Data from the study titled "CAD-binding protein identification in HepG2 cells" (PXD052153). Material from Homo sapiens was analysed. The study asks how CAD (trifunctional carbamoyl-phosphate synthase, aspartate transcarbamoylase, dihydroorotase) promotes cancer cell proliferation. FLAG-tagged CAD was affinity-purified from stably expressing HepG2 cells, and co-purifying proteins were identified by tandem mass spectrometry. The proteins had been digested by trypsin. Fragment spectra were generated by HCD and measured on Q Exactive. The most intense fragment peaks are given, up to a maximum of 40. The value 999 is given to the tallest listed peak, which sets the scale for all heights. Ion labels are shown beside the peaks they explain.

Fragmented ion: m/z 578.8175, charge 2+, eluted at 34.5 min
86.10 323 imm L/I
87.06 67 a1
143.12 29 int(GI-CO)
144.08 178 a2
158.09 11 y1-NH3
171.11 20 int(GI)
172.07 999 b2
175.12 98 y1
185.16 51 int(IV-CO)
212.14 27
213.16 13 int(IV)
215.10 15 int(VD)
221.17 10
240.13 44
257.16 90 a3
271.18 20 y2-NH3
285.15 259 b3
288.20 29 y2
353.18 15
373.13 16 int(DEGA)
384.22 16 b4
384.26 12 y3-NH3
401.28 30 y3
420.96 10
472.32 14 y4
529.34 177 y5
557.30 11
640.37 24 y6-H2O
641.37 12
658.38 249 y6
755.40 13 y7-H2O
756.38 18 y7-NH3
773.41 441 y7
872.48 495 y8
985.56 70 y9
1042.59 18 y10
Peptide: (cam)-GGIVDEGALLR
Probability correct: 90%
Calculated mass: 1155.6248 Da
Mass error: -3.7 ppm
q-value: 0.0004
Organism: Homo sapiens